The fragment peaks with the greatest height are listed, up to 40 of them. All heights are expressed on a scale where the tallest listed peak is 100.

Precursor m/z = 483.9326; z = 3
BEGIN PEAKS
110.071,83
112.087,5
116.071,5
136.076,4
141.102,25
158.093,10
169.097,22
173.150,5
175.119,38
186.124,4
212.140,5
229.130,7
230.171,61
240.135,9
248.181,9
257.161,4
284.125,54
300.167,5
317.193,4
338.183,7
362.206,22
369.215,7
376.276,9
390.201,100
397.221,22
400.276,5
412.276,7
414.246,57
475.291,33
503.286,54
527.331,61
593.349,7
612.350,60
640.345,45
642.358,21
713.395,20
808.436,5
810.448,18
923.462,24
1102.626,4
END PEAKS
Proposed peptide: [TMT6plex]-C[Carbamidomethyl]IHPADIPAAR (almost certain)
Formula: C60[13C]4H105N18[15N]O17S
Theoretical neutral mass: 1448.7761 Da
Share of listed intensity explained: 91%
Cleavages seen: 9 of 10
Protein match: Threonine synthase-like 1 (THNSL1, Q8IYQ7)
Location: 299-309
Organism: Homo sapiens
Residues the ladder does not order: none
Interpreted peaks: {"imm. H": 110.071, "imm. R-NH3": 112.087, "int PA-CO": 141.102, "y1-NH3": 158.093, "int PA": 169.097, "y1": 175.119, "y2-NH3": 229.130, "tag ion": 230.171, "int PAA": 240.135, "int PAD": 284.125, "y3-NH3": 300.167, "y3": 317.193, "a1": 362.206, "b1": 390.201, "y4-NH3": 397.221, "y4": 414.246, "a2": 475.291, "b2": 503.286, "y5": 527.331, "a3": 612.350, "b3": 640.345, "y6": 642.358, "y7": 713.395, "b5": 808.436, "y8": 810.448, "b6": 923.462}

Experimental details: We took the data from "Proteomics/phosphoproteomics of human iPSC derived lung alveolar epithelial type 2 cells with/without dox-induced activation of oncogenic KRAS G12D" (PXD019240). Sample species: Homo sapiens. Recorded for this sample: strain: iPSC line with NKX2-1 GFP and SFTPC tdTomato reporters; material: iPSC-derived alveolar epithelial type 2 cells; genotype: doxycycline-inducible KRAS G12D in AAVS1; extract: whole proteome; tmt mix: doxycycline vs vehicle. The proteins underwent trypsin digestion. The instrument used was Q Exactive HF-X. The peak lists were processed by MaxQuant, which moves fragments of known charge to their 1+ m/z.